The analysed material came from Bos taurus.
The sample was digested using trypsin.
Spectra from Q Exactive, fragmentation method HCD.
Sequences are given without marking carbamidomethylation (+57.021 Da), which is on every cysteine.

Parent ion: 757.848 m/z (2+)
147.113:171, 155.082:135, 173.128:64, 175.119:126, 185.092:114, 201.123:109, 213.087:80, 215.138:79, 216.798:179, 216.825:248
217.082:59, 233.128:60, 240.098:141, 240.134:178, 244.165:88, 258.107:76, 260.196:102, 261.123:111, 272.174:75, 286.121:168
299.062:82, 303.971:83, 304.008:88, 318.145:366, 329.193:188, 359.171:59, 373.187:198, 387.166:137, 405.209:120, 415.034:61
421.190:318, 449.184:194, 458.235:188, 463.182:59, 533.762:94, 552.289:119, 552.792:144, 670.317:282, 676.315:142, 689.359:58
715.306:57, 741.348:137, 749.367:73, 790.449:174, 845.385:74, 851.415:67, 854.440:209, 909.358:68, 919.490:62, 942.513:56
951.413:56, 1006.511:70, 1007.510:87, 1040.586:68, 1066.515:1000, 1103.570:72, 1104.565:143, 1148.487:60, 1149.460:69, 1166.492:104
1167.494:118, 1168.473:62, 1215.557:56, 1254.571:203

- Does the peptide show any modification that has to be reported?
  No modification to report.

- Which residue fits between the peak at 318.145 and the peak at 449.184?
  Between the peaks lies a gap of 131.039, matching methionine (M), for which the residue mass is 131.040.

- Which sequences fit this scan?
  YPGMPDLAPDEPGR
How sure: 99%

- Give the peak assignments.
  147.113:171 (unknown), 155.082:135 (unknown), 173.128:64 (unknown), 175.119:126 (y1), 185.092:114 (unknown), 201.123:109 (unknown), 213.087:80 (unknown), 215.138:79 (unknown), 216.798:179 (unknown), 216.825:248 (unknown)
217.082:59 (unknown), 233.128:60 (a2), 240.098:141 (unknown), 240.134:178 (unknown), 244.165:88 (unknown), 258.107:76 (unknown), 260.196:102 (unknown), 261.123:111 (b2), 272.174:75 (unknown), 286.121:168 (internal PGM)
299.062:82 (unknown), 303.971:83 (unknown), 304.008:88 (unknown), 318.145:366 (b3), 329.193:188 (y3), 359.171:59 (unknown), 373.187:198 (unknown), 387.166:137 (unknown), 405.209:120 (unknown), 415.034:61 (unknown)
421.190:318 (a4), 449.184:194 (b4), 458.235:188 (y4), 463.182:59 (unknown), 533.762:94 (y10^2), 552.289:119 (unknown), 552.792:144 (unknown), 670.317:282 (y6), 676.315:142 (y13^2), 689.359:58 (unknown)
715.306:57 (unknown), 741.348:137 (y7), 749.367:73 (unknown), 790.449:174 (unknown), 845.385:74 (b8), 851.415:67 (unknown), 854.440:209 (y8), 909.358:68 (unknown), 919.490:62 (unknown), 942.513:56 (unknown)
951.413:56 (unknown), 1006.511:70 (unknown), 1007.510:87 (unknown), 1040.586:68 (unknown), 1066.515:1000 (y10), 1103.570:72 (unknown), 1104.565:143 (unknown), 1148.487:60 (unknown), 1149.460:69 (unknown), 1166.492:104 (unknown)
1167.494:118 (unknown), 1168.473:62 (unknown), 1215.557:56 (unknown), 1254.571:203 (y12)

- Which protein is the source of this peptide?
  Paraoxonase (PON3, Q1JQD3), residues 71 to 84.

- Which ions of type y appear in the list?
  y1, y3, y4, y6, y7, y8, y10, y12 and y13.

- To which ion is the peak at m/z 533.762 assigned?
  m/z 533.762 is due to y10^2, that is, the last 10 residues (PDLAPDEPGR), charge 2+.